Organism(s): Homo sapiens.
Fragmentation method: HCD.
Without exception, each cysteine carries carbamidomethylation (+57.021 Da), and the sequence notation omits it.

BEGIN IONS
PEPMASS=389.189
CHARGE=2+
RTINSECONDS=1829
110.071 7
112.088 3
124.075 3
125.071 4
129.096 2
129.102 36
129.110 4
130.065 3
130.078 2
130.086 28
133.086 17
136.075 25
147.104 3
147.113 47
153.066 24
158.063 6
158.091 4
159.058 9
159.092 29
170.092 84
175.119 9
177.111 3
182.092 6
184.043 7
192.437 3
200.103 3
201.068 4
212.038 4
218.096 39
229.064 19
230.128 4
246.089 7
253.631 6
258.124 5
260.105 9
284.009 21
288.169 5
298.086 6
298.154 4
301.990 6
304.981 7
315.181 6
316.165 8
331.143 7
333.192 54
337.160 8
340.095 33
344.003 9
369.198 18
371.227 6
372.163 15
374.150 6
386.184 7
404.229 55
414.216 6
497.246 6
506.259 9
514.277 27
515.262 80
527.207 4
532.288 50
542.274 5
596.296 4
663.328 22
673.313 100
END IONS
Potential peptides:
- NMQAWK [0.99]
Modifications: none
Theoretical neutral mass: 776.3639 Da
Share of listed intensity explained: 52%
Bonds covered: 5 of 5
Organism: Homo sapiens
Precursor neutral mass: 776.363 Da
Interpreted peaks:
y1	147.11
y2	333.19
y3	404.23
y4	532.29
y5	663.33
b2	246.09
b3	374.15
y1-H2O	129.10
y1-NH3	130.09
y2-H2O	315.18
y2-NH3	316.17
y4-H2O	514.28
y4-NH3	515.26
b2-NH3	229.06
a2	218.10
QA internal	200.10
AW-CO internal	230.13
AW internal	258.12
MQ internal	260.11
MQA internal	331.14
QAW internal	386.18
imm W	159.09